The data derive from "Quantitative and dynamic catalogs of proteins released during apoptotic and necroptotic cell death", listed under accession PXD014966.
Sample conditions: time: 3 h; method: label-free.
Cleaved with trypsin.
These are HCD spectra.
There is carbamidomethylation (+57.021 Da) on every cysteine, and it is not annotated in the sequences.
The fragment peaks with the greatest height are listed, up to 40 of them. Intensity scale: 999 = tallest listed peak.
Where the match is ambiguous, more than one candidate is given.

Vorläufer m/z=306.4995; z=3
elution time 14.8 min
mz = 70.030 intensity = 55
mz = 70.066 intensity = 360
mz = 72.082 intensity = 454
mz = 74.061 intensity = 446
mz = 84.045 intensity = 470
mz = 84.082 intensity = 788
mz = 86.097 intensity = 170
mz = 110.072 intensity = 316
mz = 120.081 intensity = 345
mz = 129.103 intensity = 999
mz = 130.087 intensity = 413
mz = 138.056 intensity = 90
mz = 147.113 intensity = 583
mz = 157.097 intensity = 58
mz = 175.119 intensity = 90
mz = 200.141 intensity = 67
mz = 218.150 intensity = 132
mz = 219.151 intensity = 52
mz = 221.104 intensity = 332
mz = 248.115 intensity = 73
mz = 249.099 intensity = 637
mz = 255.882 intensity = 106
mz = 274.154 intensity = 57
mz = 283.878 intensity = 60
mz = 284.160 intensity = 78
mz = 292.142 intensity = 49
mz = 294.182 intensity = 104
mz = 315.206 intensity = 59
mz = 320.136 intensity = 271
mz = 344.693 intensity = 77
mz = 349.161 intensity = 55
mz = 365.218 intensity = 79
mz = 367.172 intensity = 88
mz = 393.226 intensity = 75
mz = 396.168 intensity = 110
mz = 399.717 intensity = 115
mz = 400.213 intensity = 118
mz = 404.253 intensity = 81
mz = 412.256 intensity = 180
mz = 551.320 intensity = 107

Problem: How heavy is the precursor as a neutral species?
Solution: The expression (m/z − 1.00728) × 3 evaluates to 916.477 Da.

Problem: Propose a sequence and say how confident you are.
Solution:
1. TQHFVSAK (confidence 99%)

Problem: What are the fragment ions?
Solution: V immonium 72.082, y1++ 74.061, Q-NH3 immonium 84.045, K-NH3 immonium 84.082, H immonium 110.072, F immonium 120.081, y1-H2O 129.103, y1-NH3 130.087, y1 147.113, y2-H2O 200.141, y2 218.150, y6++ 344.693, b3-H2O 349.161, b3 367.172, y7-H2O++ 399.717, y7-NH3++ 400.213, y4 404.253, y5 551.320

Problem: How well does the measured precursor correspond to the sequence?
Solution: The calculated m/z is 306.4995, so the error is 0.0 ppm.

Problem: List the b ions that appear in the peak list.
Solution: b3.

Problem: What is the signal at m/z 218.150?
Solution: You are looking at y2 at m/z 218.150, which corresponds to the last 2 residues (AK), charge 1+.

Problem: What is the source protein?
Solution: Tissue alpha-L-fucosidase (FUCA1, P04066), residues 203 to 210.